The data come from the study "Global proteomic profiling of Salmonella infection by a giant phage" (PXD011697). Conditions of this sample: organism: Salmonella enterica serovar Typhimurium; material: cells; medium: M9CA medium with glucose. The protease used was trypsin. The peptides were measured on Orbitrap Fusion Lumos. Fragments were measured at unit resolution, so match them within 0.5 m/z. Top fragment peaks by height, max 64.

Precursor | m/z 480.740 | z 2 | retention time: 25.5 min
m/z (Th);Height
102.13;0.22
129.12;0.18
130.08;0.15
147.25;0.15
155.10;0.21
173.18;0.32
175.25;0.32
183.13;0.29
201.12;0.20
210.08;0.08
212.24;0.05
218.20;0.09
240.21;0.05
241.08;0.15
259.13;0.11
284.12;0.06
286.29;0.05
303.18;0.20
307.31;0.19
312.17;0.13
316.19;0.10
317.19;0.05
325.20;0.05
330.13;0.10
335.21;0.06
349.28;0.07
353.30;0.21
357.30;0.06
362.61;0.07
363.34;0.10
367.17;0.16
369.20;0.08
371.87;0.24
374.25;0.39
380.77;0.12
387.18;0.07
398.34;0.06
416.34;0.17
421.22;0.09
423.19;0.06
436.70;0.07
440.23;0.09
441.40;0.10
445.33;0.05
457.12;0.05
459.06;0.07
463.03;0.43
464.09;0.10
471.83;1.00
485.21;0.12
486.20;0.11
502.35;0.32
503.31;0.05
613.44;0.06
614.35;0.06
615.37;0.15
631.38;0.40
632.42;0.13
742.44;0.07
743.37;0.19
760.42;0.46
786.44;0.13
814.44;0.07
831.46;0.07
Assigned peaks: y1 = 175.25 | y2 = 303.18 | y3 = 374.25 | y4 = 502.35 | y5 = 631.38 | y5^2 = 316.19 | y6 = 760.42 | y6^2 = 380.77 | y7 = 831.46 | y7^2 = 416.34 | b2 = 201.12 | b3 = 330.13 | b4 = 459.06 | b7 = 786.44 | y2-17 = 286.29 | y3-17 = 357.30 | y5-18 = 613.44 | y5-17 = 614.35 | y6-18 = 742.44 | y6-17 = 743.37 | y7-17 = 814.44 | b2-18 = 183.13 | b3-18 = 312.17 | a1 = 102.13 | a2 = 173.18 | prec-18^2 = 471.83 | y4 iso1 = 503.31 | y5 iso1 = 632.42
Putative IDs:
1. EAEEQAKR	almost certain, 99%
Mods: none; Calculated mass: 959.4672 Da; Share of listed intensity explained: 58%; Precursor neutral mass: 959.465 Da